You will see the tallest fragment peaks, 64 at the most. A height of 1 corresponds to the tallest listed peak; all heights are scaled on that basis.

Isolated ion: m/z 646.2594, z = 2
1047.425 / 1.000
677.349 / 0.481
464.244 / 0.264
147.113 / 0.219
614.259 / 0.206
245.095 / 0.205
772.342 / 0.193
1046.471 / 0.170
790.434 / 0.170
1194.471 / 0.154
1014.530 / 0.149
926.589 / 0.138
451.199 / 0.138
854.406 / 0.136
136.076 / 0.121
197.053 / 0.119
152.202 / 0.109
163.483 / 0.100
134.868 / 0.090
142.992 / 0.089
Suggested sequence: PM(+15.99)SGMASYC(+57.02)SGK (prob. 0.95)
PTMs: oxidation on M2 and carbamidomethylation on C9
Molecular formula: C51H82N14O19S3
Theoretical neutral mass: 1290.5043 Da
Precursor mass error: -0.0 ppm
Intensity explained: 53%
Cleavages seen: 6 of 11
Fragment annotation:
1047.425 / 1.000 y10
677.349 / 0.481 ?
464.244 / 0.264 ?
147.113 / 0.219 y1
614.259 / 0.206 y5
245.095 / 0.205 b2
772.342 / 0.193 y7
1046.471 / 0.170 ?
790.434 / 0.170 ?
1194.471 / 0.154 y11
1014.530 / 0.149 ?
926.589 / 0.138 ?
451.199 / 0.138 y4
854.406 / 0.136 ?
136.076 / 0.121 Y immonium
197.053 / 0.119 ?
152.202 / 0.109 ?
163.483 / 0.100 ?
134.868 / 0.090 ?
142.992 / 0.089 ?

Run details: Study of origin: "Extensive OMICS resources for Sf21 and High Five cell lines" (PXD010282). The study covers Spodoptera frugiperda and Trichoplusia ni. Digestion enzyme: trypsin. The software merged each recognised isotope cluster into one peak at charge 1.